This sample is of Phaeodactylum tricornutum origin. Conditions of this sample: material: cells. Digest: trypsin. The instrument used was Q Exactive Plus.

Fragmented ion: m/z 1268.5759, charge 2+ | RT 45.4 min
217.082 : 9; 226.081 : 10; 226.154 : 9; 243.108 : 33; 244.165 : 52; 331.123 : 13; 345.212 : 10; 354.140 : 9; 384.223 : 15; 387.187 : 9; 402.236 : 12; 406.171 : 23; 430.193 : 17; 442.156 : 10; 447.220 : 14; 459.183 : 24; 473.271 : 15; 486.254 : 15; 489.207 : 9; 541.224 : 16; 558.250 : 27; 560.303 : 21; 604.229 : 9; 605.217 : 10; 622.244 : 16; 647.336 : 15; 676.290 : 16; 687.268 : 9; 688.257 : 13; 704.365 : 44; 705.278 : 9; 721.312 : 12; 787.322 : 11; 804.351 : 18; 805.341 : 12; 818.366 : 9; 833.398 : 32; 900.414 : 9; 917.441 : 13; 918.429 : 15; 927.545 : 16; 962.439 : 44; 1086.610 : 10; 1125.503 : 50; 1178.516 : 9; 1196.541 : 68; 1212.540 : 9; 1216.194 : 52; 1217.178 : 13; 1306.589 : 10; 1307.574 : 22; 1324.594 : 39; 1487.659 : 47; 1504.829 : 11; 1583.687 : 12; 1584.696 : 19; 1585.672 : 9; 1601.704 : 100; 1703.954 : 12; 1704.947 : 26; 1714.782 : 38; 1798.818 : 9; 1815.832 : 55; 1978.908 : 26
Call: VSENQYTINYQAYEEGSSAGTPK
Posterior probability: 0.99
Could also be: none in contention
PTMs: none | Elemental formula: C109H162N28O42 | Mass error: -1.1 ppm | Bonds covered: 17 of 22 | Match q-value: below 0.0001 | Source protein: Geranylgeranyl diphosphate reductase, chloroplastic (PTTT1_LOCUS1495, A0A8J9T4A5) | Location: 65-87 | Taxon: Phaeodactylum tricornutum | Precursor neutral mass: 2535.137 Da | Order not fixed by the main ion series: V1-N4, E15-G16, P22-K23
Identified fragments: 244.165: y2, 345.212: y3, 402.236: y4, 473.271: y5, 560.303: y6, 647.336: y7, 833.398: y9, 962.439: y10, 1125.503: y11, 1196.541: y12, 1324.594: y13, 1487.659: y14, 1601.704: y15, 1714.782: y16, 1815.832: y17, 1978.908: y18, 430.193: b4, 558.250: b5, 721.312: b6, 1212.540: b10, 226.154: y2-H2O, 384.223: y4-H2O, 1306.589: y13-H2O, 1307.574: y13-NH3, 1583.687: y15-H2O, 1798.818: y17-NH3, 541.224: b5-NH3, 804.351: b7-H2O, 805.341: b7-NH3, 917.441: b8-H2O, 217.082: internal SE, 243.108: internal NQ, 331.123: internal SEN, 406.171: internal NQY, 459.183: internal SENQ, 1584.696: y15-H2O isotope